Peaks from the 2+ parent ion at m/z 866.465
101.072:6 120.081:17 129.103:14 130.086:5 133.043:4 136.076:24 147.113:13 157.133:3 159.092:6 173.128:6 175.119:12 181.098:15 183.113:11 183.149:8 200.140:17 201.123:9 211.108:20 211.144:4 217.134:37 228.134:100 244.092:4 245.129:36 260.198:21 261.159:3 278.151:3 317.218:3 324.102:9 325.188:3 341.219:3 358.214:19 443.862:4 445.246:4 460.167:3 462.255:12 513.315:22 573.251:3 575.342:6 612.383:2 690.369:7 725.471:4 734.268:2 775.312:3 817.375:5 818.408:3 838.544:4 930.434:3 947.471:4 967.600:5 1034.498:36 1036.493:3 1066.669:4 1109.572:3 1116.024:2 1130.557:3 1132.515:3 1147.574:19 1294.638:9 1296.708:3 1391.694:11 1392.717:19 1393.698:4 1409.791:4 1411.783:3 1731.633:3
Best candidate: INLPFLSEQDISDLK (0.99)
Modifications: none
Molecular formula: C78H126N18O26
Intensity explained: 72%
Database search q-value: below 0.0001
Neutral mass: 1730.915 Da
Interpreted peaks: 147.11 y1, 260.20 y2, 462.26 y4, 575.34 y5, 690.37 y6, 947.47 y8, 1034.50 y9, 1147.57 y10, 1294.64 y11, 1391.69 y12, 228.13 b2, 341.22 b3, 129.10 y1-H2O, 130.09 y1-NH3, 930.43 y8-NH3, 1130.56 y10-NH3, 211.11 b2-NH3, 200.14 a2, 173.13 int LS-CO, 183.11 int LS-H2O, 183.15 int LP-CO, 201.12 int LS, 211.14 int LP, 217.13 int PF-CO, 244.09 int QD, 245.13 int PF, 261.16 int FL, 325.19 int NLP, 358.21 int LPF, 445.25 int PFLS, 460.17 int SEQD, 101.07 Imm-Q, 120.08 Imm-F

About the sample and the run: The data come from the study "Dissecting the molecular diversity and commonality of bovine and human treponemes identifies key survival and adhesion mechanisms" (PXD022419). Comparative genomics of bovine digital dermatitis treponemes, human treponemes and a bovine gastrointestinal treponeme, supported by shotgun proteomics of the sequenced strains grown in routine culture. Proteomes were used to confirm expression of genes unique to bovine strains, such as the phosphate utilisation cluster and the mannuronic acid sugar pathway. Sample conditions: material: cell pellet. The protease used was trypsin. The spectra were recorded on Q Exactive.